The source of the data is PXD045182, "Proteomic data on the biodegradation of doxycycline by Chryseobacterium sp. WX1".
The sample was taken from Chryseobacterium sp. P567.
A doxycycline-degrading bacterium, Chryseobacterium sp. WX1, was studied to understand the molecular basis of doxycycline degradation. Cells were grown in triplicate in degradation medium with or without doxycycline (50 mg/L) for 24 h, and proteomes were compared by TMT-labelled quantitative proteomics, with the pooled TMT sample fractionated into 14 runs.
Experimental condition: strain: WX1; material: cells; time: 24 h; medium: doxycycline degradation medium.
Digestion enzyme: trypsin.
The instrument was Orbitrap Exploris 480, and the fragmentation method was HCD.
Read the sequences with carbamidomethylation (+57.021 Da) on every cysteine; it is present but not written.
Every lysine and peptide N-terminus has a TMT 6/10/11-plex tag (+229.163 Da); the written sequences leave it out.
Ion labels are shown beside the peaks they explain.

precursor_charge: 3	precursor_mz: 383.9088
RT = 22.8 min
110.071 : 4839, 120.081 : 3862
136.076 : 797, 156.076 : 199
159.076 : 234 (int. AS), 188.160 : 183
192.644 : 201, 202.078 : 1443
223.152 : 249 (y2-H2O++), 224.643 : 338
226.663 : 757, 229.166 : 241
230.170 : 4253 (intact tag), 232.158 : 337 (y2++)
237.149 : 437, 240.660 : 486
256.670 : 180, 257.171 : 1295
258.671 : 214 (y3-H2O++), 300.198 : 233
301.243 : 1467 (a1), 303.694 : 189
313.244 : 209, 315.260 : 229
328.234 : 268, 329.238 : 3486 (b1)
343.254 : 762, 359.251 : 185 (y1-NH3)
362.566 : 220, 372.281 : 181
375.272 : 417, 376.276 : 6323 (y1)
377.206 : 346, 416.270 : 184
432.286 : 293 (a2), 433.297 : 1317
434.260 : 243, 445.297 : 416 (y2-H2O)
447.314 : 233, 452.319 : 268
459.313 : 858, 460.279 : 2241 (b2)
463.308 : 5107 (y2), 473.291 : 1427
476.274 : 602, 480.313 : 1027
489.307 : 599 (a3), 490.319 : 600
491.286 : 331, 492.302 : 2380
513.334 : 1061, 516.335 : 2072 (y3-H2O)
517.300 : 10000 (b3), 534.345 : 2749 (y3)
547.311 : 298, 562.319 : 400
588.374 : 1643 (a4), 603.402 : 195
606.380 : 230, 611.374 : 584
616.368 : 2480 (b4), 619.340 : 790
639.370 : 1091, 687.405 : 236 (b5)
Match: VMGVASK
Match confidence: 95%
Modified residues: only the fixed ones
Elemental formula: C45[13C]8H94N10[15N]2O13S
Calculated mass: 1148.6993 Da
Precursor mass error: +4.6 ppm
Intensity explained: 58%
Cleavages seen: 6 of 6
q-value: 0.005
Observed mass: 1148.705 Da